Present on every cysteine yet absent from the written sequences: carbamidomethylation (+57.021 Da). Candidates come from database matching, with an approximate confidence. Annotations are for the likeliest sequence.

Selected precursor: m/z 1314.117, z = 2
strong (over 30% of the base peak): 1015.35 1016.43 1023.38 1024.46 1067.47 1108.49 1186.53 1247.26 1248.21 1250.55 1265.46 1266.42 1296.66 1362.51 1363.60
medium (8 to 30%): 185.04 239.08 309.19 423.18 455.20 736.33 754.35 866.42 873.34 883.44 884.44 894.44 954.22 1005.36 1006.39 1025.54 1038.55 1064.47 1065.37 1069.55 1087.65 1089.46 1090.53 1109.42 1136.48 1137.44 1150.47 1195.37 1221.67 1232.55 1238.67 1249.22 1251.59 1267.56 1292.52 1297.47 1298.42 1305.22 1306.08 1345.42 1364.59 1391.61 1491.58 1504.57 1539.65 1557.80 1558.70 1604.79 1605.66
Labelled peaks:
ion	m/z
y3	309.19
y4	423.18
y7	736.33
y15	1604.79
b2	239.08
b4	455.20
b8	894.44
b9	1023.38
b19^2	1038.55
b9-H2O	1005.36
a8	866.42
a10	1108.49
y11 or b10	1136.48
b11 or y12	1265.46
y13 or b12	1362.51
y14 or b13	1491.58
p-H2O^2	1305.22
b9 isotope	1024.46
y15 isotope	1605.66
Possible identities:
1) THTDSSEK[Label:13C(6)15N(2)]ELEPEAAEEALENGPK[Label:13C(6)15N(2)], very high
PTMs: a heavy SILAC label on K8 and a heavy SILAC label on K24
Bond coverage: 8 of 23
Source protein: Golgi resident protein GCP60 (ACBD3, Q9H3P7)
Stretches of unproven order: T1-H2, T3-D4, S5-K8, L10-E17, A18-L19, G22-K24

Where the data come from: Derived from Homo sapiens. The peptides were measured on Orbitrap Fusion. Fragment masses are of low resolution, good to about 0.5 m/z.